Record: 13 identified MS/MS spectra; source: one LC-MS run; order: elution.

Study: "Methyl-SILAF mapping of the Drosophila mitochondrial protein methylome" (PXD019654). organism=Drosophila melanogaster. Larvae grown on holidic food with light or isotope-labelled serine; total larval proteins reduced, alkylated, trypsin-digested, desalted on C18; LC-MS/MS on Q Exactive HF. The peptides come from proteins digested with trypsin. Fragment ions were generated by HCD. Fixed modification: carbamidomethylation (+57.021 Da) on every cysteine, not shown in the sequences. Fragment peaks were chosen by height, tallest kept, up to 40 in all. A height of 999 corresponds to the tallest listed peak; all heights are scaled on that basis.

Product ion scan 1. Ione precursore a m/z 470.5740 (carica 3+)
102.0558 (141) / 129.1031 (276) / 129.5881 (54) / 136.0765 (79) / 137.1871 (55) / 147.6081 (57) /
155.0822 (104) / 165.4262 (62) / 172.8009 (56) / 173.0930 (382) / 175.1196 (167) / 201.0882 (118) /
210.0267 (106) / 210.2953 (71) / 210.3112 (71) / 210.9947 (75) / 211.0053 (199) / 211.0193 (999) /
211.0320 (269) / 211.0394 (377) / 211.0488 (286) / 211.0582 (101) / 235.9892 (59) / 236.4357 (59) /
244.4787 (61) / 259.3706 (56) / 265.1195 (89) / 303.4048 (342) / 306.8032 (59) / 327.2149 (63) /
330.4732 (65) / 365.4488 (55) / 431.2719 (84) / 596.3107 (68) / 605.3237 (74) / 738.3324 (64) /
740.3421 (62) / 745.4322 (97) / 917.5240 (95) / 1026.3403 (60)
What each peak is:
175.1196 y_1 +R
431.2719 y_3 +QK
745.4322 y_6 +ADK
917.5240 y_8 +AT
605.3237 y_10^2 +EY
201.0882 b_2 +AE
596.3107 y_10-H2O^2
173.0930 a_2
102.0558 E immonium
136.0765 Y immonium
Candidates:
#1 AEEYATADKQKR (fairly confident, 90%)
Intensity explained: 23%; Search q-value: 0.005

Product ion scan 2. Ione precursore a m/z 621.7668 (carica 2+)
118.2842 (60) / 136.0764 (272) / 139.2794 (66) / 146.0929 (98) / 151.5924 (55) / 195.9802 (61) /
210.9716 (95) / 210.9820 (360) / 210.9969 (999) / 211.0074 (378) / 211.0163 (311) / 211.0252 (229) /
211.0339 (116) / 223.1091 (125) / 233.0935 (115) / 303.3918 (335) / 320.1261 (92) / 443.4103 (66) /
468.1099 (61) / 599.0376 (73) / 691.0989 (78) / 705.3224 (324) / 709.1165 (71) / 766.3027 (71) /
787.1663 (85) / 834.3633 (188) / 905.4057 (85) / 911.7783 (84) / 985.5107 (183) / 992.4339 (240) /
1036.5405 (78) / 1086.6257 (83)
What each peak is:
705.3224 y_7
834.3633 y_8 +E
905.4057 y_9 +A
992.4339 y_10 +S
233.0935 b_2-H2O
320.1261 b_3-H2O
223.1091 a_2
136.0764 Y immonium
Candidates:
#1 YSSAEGSAEEGR (fairly confident, 90%)
Intensity explained: 26%; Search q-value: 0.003

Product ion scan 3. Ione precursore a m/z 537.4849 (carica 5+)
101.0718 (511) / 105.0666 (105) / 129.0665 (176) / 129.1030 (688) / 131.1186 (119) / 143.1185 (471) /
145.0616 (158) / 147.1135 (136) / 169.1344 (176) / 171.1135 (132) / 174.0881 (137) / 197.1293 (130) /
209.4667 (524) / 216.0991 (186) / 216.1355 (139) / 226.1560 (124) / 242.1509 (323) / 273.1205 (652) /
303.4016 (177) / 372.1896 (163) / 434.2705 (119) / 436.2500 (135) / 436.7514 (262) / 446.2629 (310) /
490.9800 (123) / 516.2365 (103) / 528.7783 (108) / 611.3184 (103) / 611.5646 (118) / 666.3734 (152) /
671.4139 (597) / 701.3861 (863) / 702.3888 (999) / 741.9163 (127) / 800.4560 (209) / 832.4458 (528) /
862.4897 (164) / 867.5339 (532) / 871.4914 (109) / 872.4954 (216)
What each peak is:
147.1135 y_1 +K
446.2629 y_4 +PTT
671.4139 y_6 +PK
867.5339 y_8 +PV
434.2705 y_8^2
741.9163 y_14^2
129.0665 b_2 +AG
242.1509 b_3 +I
129.1030 y_1-H2O
101.0718 a_2
Candidates:
#1 AGISQQAHEHAAAAEESKPVPKPTTK (fairly confident, 90%)
Intensity explained: 32%; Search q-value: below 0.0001
Likely interfering peptide: SGQVPENLTK (2+, m/z 536.79): b_2 145.0616, b_3 273.1205, b_4 372.1896, y_6 701.3861, y_7 800.4560

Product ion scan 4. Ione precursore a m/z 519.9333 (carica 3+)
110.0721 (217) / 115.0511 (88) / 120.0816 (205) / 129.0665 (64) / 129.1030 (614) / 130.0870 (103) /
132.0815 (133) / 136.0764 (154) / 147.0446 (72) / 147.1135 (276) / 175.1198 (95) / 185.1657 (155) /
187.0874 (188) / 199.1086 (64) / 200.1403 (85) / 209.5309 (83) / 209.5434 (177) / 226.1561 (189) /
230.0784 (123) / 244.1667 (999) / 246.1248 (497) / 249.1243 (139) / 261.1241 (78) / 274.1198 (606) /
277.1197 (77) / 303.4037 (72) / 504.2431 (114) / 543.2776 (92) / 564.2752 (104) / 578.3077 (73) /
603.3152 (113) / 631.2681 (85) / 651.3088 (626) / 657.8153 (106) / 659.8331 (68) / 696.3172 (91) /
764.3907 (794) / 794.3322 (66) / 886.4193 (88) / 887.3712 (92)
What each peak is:
147.1135 y_1 +K
244.1667 y_2 +P
230.0784 b_2 +DN
887.3712 b_8
657.8153 b_12^2
129.1030 y_1-H2O
130.0870 y_1-NH3
226.1561 y_2-H2O
Candidates:
#1 DNAKDLDDLAKDPK (fairly confident, 90%)
Intensity explained: 31%; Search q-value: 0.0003

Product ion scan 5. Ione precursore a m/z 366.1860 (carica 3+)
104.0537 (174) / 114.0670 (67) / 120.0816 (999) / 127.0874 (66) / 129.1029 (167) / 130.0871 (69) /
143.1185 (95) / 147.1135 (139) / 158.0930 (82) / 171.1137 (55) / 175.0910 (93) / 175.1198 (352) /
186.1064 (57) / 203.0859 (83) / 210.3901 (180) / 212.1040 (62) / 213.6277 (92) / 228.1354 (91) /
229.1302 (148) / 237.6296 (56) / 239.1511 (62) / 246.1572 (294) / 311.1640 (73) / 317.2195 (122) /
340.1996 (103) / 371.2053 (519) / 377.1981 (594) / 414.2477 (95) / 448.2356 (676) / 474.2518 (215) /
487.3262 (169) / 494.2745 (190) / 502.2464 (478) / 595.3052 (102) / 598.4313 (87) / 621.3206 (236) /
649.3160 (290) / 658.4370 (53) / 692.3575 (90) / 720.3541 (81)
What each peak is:
175.1198 y_1 +R
246.1572 y_2 +A
377.1981 y_3 +M
448.2356 y_4 +A
595.3052 y_5 +F
371.2053 b_3 +VRD
186.1064 b_3^2
502.2464 b_4 +M
649.3160 b_5 +F
720.3541 b_6 +A
158.0930 y_1-NH3
229.1302 y_2-NH3
239.1511 b_2-NH3
474.2518 a_4
621.3206 a_5
692.3575 a_6
175.0910 internal-AM-CO
203.0859 internal-AM
104.0537 M immonium
120.0816 F immonium
Candidates:
#1 VRDMFAMAR (confident, 99%)
Intensity explained: 73%; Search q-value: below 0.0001

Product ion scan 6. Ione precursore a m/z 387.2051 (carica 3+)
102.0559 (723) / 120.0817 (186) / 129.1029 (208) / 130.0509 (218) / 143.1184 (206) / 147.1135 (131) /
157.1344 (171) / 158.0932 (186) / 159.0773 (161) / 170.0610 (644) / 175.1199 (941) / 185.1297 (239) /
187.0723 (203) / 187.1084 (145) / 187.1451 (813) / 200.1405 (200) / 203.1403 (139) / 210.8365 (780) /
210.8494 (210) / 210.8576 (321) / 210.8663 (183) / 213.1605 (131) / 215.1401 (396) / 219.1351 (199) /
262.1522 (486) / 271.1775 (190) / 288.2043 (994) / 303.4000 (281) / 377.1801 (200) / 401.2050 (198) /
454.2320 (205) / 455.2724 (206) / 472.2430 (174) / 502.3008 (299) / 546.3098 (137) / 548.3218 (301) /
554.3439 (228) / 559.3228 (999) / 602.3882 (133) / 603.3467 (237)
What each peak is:
175.1199 y_1 +R
288.2043 y_2 +L
502.3008 y_4 +DV
559.3228 y_5 +G
215.1401 b_2 +TL
401.2050 b_4 +AD
472.2430 b_5 +A
158.0932 y_1-NH3
271.1775 y_2-NH3
454.2320 b_5-H2O
187.1451 a_2
157.1344 internal-LA-CO
159.0773 internal-AD-CO
185.1297 internal-LA
187.0723 internal-AD
213.1605 internal-VL
102.0559 E immonium
Candidates:
#1 TLADAEGDVLR (confident, 99%)
Intensity explained: 54%; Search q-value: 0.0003

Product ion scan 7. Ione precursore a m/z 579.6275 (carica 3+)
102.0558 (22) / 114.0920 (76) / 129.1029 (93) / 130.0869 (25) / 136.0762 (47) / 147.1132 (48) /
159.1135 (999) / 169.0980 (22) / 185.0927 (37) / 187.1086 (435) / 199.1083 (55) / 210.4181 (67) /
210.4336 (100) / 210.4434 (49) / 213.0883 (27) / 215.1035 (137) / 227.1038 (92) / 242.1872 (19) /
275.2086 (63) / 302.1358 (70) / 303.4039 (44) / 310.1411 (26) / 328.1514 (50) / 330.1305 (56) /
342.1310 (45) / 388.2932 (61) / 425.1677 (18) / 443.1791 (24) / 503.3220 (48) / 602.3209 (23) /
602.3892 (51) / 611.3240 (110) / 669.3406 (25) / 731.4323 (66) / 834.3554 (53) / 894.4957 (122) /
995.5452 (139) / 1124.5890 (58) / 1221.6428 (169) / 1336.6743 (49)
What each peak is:
147.1132 y_1 +K
275.2086 y_2 +K
388.2932 y_3 +I
503.3220 y_4 +D
602.3892 y_5 +V
731.4323 y_6 +E
894.4957 y_7 +Y
995.5452 y_8 +T
1124.5890 y_9 +E
1221.6428 y_10 +P
611.3240 y_10^2
1336.6743 y_11 +D
187.1086 b_2 +SV
302.1358 b_3 +D
129.1029 y_1-H2O
130.0869 y_1-NH3
602.3209 y_10-H2O^2
169.0980 b_2-H2O
159.1135 a_2
185.0927 internal-DP-CO
199.1083 internal-PE-CO
213.0883 internal-DP
215.1035 internal-VD
227.1038 internal-PE
242.1872 internal-IK
310.1411 internal-PET-H2O
328.1514 internal-PET
330.1305 internal-DVD
342.1310 internal-DPE
443.1791 internal-DPET
102.0558 E immonium
136.0762 Y immonium
Candidates:
#1 SVDVDPETYEVDIKK (confident, 99%)
Intensity explained: 88%; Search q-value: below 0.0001

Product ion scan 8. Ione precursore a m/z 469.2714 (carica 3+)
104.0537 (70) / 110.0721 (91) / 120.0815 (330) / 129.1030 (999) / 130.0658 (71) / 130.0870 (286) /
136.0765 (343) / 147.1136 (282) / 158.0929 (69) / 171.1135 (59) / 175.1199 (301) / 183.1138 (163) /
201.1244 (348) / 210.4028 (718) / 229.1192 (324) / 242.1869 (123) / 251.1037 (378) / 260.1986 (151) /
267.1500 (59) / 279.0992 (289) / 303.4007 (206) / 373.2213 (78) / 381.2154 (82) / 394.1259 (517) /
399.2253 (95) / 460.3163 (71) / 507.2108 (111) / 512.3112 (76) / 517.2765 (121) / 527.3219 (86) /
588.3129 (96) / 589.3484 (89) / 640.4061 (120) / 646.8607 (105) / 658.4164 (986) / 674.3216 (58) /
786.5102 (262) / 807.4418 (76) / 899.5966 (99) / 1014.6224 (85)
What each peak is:
147.1136 y_1 +K
260.1986 y_2 +L
460.3163 y_4 +SL
658.4164 y_6 +PT
786.5102 y_7 +K
899.5966 y_8 +I
1014.6224 y_9 +D
589.3484 y_10^2 +Y
646.8607 y_11^2 +D
229.1192 b_2 +ID
507.2108 b_4 +YD
129.1030 y_1-H2O
130.0870 y_1-NH3
242.1869 y_2-H2O
640.4061 y_6-H2O
201.1244 a_2
251.1037 internal-DY-CO
279.0992 internal-DY
394.1259 internal-DYD
399.2253 internal-PTSL
512.3112 internal-PTSLL
136.0765 Y immonium
Candidates:
#1 IDYDIKPTSLLK (confident, 99%)
Intensity explained: 69%; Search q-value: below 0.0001

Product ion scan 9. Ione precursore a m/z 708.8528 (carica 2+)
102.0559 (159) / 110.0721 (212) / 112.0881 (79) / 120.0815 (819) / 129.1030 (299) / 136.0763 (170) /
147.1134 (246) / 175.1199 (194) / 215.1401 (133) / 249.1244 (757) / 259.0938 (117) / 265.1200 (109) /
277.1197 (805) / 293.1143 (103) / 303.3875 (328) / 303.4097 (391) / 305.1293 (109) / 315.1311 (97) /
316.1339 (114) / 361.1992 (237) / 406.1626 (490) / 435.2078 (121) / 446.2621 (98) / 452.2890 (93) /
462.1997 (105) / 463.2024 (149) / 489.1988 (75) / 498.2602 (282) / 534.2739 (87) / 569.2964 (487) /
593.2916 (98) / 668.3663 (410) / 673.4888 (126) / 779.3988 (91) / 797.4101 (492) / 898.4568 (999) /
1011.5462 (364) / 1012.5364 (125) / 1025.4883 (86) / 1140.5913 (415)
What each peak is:
175.1199 y_1 +R
361.1992 y_2 +W
498.2602 y_3 +H
569.2964 y_4 +A
668.3663 y_5 +V
797.4101 y_6 +E
898.4568 y_7 +T
1011.5462 y_8 +L
1140.5913 y_9 +E
277.1197 b_2 +FE
406.1626 b_3 +E
779.3988 y_6-H2O
249.1244 a_2
215.1401 internal-LT
259.0938 internal-EE
102.0559 E immonium
110.0721 H immonium
112.0881 R-NH3 immonium
120.0815 F immonium
Candidates:
#1 FEELTEVAHWR (confident, 99%)
Intensity explained: 71%; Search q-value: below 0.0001

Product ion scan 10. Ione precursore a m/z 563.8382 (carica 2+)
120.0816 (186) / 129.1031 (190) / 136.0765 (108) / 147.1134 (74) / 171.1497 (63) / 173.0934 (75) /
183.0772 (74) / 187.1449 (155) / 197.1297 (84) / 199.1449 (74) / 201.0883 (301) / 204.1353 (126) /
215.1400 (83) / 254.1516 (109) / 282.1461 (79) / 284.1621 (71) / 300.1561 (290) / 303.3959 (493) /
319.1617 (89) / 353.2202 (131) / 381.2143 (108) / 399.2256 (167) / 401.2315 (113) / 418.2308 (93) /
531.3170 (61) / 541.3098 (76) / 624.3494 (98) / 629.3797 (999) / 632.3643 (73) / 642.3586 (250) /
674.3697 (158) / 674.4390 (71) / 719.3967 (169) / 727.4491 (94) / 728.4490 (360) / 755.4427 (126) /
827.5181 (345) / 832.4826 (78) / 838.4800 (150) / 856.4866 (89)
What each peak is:
629.3797 y_5
728.4490 y_6 +V
827.5181 y_7 +V
201.0883 b_2 +EA
300.1561 b_3 +V
399.2256 b_4 +V
183.0772 b_2-H2O
282.1461 b_3-H2O
381.2143 b_4-H2O
173.0934 a_2
171.1497 internal-VV-CO
197.1297 internal-VP
199.1449 internal-VV
401.2315 internal-PFR
120.0816 F immonium
Candidates:
#1 EAVVVPFRIP (fairly confident, 90%)
Intensity explained: 51%; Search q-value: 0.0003
Likely interfering peptide: LRDGVTLTLSTLVDGK (3+, m/z 563.33): y_1 147.1134, y_2 204.1353, y_3 319.1617, y_4 418.2308, y_5 531.3170, b_5 541.3098, y_6 632.3643, b_6 642.3586, y_7 719.3967, b_7 755.4427, y_8 832.4826

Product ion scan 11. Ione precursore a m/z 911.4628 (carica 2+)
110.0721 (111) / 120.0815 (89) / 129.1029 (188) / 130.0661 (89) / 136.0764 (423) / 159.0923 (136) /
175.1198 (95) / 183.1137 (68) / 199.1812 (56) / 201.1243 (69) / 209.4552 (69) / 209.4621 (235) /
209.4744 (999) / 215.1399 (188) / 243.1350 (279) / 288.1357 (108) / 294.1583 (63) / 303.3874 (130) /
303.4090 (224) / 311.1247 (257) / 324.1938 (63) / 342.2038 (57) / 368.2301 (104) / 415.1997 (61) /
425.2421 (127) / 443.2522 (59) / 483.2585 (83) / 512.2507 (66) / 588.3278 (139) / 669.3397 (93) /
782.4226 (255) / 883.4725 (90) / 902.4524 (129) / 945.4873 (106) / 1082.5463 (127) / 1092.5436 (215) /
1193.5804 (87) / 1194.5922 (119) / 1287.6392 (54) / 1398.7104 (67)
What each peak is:
311.1247 y_2 +YE
1092.5436 y_9
1193.5804 y_10 +T
243.1350 b_2 +EL
342.2038 b_3 +V
443.2522 b_4 +T
1398.7104 b_12
324.1938 b_3-H2O
425.2421 b_4-H2O
215.1399 a_2
902.4524 parent-H2O^2
368.2301 internal-PAAK
415.1997 internal-DWI
483.2585 internal-PAAKD
669.3397 internal-PAAKDW
136.0764 Y immonium
159.0923 W immonium
1194.5922 y_10 isotope
Candidates:
#1 ELVTWTPAAKDWIYE (confident, 99%)
Intensity explained: 43%; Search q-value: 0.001

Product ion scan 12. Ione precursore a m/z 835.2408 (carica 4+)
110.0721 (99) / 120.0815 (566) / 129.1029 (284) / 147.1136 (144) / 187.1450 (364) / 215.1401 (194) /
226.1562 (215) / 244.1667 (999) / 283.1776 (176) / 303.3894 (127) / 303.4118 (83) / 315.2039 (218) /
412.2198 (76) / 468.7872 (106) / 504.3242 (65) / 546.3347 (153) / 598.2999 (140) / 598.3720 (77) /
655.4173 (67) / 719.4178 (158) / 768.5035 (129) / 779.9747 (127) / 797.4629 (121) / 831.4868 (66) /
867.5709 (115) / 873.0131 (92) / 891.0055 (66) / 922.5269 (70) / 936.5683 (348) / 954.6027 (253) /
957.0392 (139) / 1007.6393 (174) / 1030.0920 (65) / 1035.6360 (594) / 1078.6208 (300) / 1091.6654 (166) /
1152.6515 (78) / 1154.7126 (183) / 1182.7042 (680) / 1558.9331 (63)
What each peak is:
147.1136 y_1 +K
244.1667 y_2 +P
315.2039 y_3 +A
655.4173 y_6 +LNI
768.5035 y_7 +L
867.5709 y_8 +V
954.6027 y_9 +S
1091.6654 y_10 +H
546.3347 y_10^2
1558.9331 y_14
779.9747 y_14^2
873.0131 y_15^2 +W
1030.0920 y_18^2 +GKE
1078.6208 y_19^2 +P
719.4178 y_19^3
215.1401 b_2 +TL
598.3720 b_5 +INR
936.5683 b_9
468.7872 b_9^2
1035.6360 b_10 +V
1182.7042 b_11 +F
797.4629 b_15^2
129.1029 y_1-H2O
226.1562 y_2-H2O
187.1450 a_2
1007.6393 a_10
1154.7126 a_11
283.1776 internal-PGK
412.2198 internal-PGKE
598.2999 internal-PGKEW
110.0721 H immonium
120.0815 F immonium
Candidates:
#1 TLINRPALGVFPGKEWPEKLHSVLLNIAPK (confident, 99%)
Intensity explained: 91%; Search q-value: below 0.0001

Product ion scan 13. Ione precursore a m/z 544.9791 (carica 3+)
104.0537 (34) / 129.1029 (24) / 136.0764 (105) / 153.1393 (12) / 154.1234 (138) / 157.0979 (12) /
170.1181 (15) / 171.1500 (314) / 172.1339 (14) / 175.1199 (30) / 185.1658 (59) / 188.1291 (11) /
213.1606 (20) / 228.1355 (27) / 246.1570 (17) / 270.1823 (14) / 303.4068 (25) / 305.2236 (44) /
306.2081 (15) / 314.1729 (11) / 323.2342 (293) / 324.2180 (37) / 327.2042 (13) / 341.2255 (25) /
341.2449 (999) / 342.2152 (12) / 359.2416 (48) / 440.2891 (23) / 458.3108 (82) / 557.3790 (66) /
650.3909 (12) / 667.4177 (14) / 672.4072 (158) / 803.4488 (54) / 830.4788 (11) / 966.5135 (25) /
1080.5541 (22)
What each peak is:
175.1199 y_1 +R
246.1570 y_2 +A
359.2416 y_3 +L
458.3108 y_4 +V
557.3790 y_5 +V
672.4072 y_6 +D
803.4488 y_7 +M
966.5135 y_8 +Y
1080.5541 y_9 +N
213.1606 b_2 +IV
270.1823 b_3 +G
440.2891 b_5 +VA
667.4177 b_7 +LN
830.4788 b_8 +Y
342.2152 y_3-NH3
650.3909 b_7-NH3
185.1658 a_2
228.1355 internal-GVA
314.1729 internal-DVV
327.2042 internal-VGVA
104.0537 M immonium
136.0764 Y immonium
Candidates:
#1 IVGVALNYMDVVLAR (confident, 99%)
Intensity explained: 30%; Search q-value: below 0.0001